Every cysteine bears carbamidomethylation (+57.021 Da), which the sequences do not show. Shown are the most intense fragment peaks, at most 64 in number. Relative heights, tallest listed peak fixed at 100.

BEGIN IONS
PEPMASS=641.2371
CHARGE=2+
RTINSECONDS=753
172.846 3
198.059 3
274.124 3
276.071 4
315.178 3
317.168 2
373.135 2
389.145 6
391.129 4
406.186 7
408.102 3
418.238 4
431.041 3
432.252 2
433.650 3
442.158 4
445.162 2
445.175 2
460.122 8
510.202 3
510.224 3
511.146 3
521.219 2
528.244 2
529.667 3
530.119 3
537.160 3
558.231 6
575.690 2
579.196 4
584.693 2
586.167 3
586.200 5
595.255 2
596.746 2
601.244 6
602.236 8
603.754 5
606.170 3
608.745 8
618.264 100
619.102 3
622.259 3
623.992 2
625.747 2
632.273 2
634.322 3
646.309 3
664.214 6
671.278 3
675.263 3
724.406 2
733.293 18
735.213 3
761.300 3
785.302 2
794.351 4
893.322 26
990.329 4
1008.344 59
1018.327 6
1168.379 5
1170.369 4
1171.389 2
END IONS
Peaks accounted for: 274.12 is b2 | 389.15 is b3 | 406.19 is y3 | 521.22 is y4 | 575.69 is y9-H2O^2 | 584.69 is y9^2 | 601.24 is y5-NH3 | 618.26 is y5 | 664.21 is b5 | 733.29 is y6 | 893.32 is y7 | 990.33 is y8-H2O | 1008.34 is y8 | 1168.38 is y9
ID: LCDCDPDCAR
Estimated probability: 99%
PTMs: only the fixed ones | Chemical formula: C47H76N16O20S3 | Precursor mass error: +1.0 ppm | Matched intensity: 59% | Precursor neutral mass: 1280.460 Da | Stretches of unproven order: C8-R10

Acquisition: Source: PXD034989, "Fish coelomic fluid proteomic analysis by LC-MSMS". The proteins had been digested by trypsin. Instrument = timsTOF Pro.